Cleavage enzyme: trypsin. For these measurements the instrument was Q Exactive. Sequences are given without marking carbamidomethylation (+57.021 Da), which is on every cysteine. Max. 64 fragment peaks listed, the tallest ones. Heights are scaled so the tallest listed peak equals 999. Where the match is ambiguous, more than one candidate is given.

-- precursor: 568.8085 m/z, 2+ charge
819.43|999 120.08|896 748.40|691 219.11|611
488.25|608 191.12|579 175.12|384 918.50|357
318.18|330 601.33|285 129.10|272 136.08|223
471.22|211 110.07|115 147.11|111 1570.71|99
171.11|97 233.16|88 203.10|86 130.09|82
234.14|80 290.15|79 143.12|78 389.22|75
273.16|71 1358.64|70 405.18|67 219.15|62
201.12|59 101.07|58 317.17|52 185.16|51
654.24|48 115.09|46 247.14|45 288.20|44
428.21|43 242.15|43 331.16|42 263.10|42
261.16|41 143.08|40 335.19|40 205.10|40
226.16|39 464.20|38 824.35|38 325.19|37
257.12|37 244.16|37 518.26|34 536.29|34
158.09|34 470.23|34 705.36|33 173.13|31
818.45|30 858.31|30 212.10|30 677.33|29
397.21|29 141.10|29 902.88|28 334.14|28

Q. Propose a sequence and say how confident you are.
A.
#1 AFVAFIPTDR (0.99)

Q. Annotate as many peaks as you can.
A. {"y1 +R": 175.12, "y2 +D": 290.15, "y4 +PT": 488.25, "y5 +I": 601.33, "y6 +F": 748.40, "y7 +A": 819.43, "y8 +V": 918.50, "b2 +AF": 219.11, "b3 +V": 318.18, "b4 +A": 389.22, "y1-NH3": 158.09, "y4-H2O": 470.23, "y4-NH3": 471.22, "a2": 191.12, "VA-CO internal": 143.12, "VA internal": 171.11, "FV-CO internal": 219.15, "FI-CO internal": 233.16, "FV internal": 247.14, "FI internal": 261.16, "Imm-F": 120.08}

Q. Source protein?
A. Leucine-rich repeat-containing protein 10 (Lrrc10, Q8K3W2), residues 7 to 16.

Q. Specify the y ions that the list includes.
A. y1, y2, y4, y5, y6, y7 and y8.